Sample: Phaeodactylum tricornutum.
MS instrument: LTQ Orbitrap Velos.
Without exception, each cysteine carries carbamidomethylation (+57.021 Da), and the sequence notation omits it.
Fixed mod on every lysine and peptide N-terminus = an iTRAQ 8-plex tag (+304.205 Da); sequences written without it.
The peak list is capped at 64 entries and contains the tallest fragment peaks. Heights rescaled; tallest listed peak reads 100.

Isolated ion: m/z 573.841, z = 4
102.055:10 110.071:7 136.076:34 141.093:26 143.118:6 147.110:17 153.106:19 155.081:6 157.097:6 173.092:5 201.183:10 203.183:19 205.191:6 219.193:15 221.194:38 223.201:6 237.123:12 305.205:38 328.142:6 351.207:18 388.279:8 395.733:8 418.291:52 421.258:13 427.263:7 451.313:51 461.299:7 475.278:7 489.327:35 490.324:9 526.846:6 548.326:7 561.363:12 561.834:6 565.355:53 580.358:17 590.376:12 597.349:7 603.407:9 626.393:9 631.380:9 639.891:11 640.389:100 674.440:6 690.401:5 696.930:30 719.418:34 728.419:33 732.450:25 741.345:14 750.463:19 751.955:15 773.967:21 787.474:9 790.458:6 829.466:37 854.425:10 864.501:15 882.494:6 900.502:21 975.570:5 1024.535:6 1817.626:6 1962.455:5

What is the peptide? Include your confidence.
{"IATEAGKLATYNK": "almost certain, 99%"}

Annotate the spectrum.
102.055: immonium E | 136.076: immonium Y | 155.081: AT-18 internal | 173.092: AT internal | 305.205: intact tag | 418.291: b1 | 451.313: y1 | 489.327: b2 | 490.324: GK internal | 548.326: y2-17 | 561.363: AGK internal | 565.355: y2 | 590.376: b3 | 603.407: GKL internal | 631.380: b7-18^2+ | 640.389: b7^2+ | 674.440: AGKL internal | 690.401: EAGK internal | 696.930: b8^2+ | 719.418: b4 | 728.419: y3 | 732.450: b9^2+ | 751.955: y8^2+ | 773.967: b10-18^2+ | 787.474: y9^2+ | 790.458: b5 | 829.466: y4 | 864.501: b11^2+ | 882.494: y5-18 | 900.502: y5

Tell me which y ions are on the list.
y1, y2, y3, y4, y5, y8 and y9.

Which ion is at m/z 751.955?
That's y8^2+ at m/z 751.955, in other words the last 8 residues (GKLATYNK), charge 2+.

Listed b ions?
b1, b2, b3, b4, b5, b7, b8, b9 and b11.